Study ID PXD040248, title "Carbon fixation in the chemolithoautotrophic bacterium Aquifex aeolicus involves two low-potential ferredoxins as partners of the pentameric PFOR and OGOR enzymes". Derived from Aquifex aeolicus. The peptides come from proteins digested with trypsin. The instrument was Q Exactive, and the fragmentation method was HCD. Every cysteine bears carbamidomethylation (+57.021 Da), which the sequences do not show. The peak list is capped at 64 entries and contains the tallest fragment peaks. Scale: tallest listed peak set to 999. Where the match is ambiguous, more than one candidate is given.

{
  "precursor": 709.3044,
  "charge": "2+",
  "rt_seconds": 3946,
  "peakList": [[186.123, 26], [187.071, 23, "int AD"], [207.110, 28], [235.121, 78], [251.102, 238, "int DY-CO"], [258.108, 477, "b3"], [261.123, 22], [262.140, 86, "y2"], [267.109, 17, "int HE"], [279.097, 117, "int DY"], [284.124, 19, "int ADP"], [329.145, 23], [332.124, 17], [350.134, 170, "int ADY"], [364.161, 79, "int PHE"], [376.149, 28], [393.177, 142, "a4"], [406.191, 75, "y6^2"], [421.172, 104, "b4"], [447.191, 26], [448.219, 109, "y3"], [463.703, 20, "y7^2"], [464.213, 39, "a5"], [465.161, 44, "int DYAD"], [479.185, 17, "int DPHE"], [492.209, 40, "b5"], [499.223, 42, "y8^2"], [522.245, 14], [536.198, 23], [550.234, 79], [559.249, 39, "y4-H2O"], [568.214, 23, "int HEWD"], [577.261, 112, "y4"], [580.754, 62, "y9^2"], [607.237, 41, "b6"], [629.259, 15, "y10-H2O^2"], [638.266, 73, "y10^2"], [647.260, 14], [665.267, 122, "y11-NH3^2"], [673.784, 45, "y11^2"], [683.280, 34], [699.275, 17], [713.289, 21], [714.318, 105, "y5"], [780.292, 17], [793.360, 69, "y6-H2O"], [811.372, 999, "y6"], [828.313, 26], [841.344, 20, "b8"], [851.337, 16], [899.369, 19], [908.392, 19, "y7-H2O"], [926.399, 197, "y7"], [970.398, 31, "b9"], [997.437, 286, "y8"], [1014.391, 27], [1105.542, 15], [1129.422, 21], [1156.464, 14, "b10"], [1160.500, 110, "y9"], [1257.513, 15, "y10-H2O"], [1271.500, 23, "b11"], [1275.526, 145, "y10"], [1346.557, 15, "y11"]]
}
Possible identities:
1) AADYADPHEWDK, 99%
Modifications: none
Monoisotopic mass: 1416.5946 Da
Error: -0.3 ppm
Intensity explained: 88%
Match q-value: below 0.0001
Stretches of unproven order: none